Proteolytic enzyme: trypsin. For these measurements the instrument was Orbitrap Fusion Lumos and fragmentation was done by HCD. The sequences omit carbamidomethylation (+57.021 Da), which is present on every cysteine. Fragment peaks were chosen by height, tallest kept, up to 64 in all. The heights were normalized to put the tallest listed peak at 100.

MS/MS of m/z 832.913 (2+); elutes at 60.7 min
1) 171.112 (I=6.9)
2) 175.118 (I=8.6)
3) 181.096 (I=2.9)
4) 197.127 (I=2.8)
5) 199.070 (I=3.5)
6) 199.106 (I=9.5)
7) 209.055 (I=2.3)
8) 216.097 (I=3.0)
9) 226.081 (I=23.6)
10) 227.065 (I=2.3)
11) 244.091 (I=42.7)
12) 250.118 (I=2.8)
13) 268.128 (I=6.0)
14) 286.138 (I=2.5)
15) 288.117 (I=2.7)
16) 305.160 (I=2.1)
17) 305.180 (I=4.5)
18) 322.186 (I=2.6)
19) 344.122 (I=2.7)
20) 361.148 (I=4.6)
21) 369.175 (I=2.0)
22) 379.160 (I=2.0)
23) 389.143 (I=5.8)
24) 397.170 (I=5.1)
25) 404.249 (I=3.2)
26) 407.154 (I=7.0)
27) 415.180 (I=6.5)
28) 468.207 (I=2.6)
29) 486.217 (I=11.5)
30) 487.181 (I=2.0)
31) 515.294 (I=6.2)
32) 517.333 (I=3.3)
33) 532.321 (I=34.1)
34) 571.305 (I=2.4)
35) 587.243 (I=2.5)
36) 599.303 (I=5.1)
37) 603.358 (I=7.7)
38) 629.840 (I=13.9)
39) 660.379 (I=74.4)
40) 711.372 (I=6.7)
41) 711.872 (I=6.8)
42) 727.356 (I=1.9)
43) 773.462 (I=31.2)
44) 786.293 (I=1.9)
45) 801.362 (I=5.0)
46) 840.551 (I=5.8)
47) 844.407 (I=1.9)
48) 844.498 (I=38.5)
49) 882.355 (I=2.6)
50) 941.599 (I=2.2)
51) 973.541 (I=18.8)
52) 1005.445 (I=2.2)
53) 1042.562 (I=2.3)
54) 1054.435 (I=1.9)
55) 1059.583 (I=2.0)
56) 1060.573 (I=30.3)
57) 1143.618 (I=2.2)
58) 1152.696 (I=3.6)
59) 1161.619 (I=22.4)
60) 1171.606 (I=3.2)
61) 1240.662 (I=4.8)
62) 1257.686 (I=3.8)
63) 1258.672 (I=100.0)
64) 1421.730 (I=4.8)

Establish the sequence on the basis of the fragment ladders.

The precursor is at m/z 832.913, its charge is 2+, and its neutral mass is 1663.811 Da.

y series from the C-terminal end, starting value H2O + H+ (19.018):
y1 175.118: +156.100 = R
y2 322.186: +147.068 = F
y4 532.321: +210.135 = a gap consistent with L/I + P
y5 603.358: +71.037 = A
y6 660.379: +57.021 = G
y7 773.462: +113.083 = L/I
y8 844.498: +71.036 = A
y9 973.541: +129.043 = possibly E
y10 1060.573: +87.032 = S
y11 1161.619: +101.046 = T
y12 1258.672: +97.053 = P
y13 1421.730: +163.058 = Y
Step from the final y ion to the whole peptide (MH+): 243.09 = a gap consistent with D + Q, or E + N, or G + W

b ladder from the N-terminus, baseline proton = 1.007:
b2 244.091: +243.084 = a gap consistent with D + Q, or E + N, or G + W
b3 407.154: +163.063 = Y
b 1005.445: +598.291 = a gap of unknown composition

So far the sequence reads <243.084>YPTS<129.043>ALGA<210.135>FR, with masses in place of the unread parts. L = Leu or Ile.

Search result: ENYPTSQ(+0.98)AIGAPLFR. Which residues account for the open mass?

Gap 243.084 -> EN (243.086)
Gap 129.043 -> Q(+0.98) (129.043)
Gap 210.135 -> PL (210.137)
Its calculated mass is 1663.821 Da, and the precursor gives 1663.811.

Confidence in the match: near certain
Peaks accounted for:
171.112,int. IG
175.118,y1
181.096,int. PT-18
199.106,int. PT
216.097,a2
226.081,b2-18
227.065,b2-17
244.091,b2
268.128,int. PTS-18
286.138,int. PTS
288.117,int. SQ(+0.98)A
305.160,y2-17
322.186,y2
379.160,a3
389.143,b3-18
407.154,b3
415.180,int. PTSQ(+0.98)
486.217,int. PTSQ(+0.98)A
487.181,b4-17
515.294,y4-17
532.321,y4
587.243,b5-18
599.303,int. PTSQ(+0.98)AI
603.358,y5
629.840,y12^2
660.379,y6
711.372,y13^2
711.872,y13^2 iso1
773.462,y7
844.498,y8
973.541,y9
1005.445,b9
1042.562,y10-18
1060.573,y10
1143.618,y11-18
1161.619,y11
1240.662,y12-18
1258.672,y12
1421.730,y13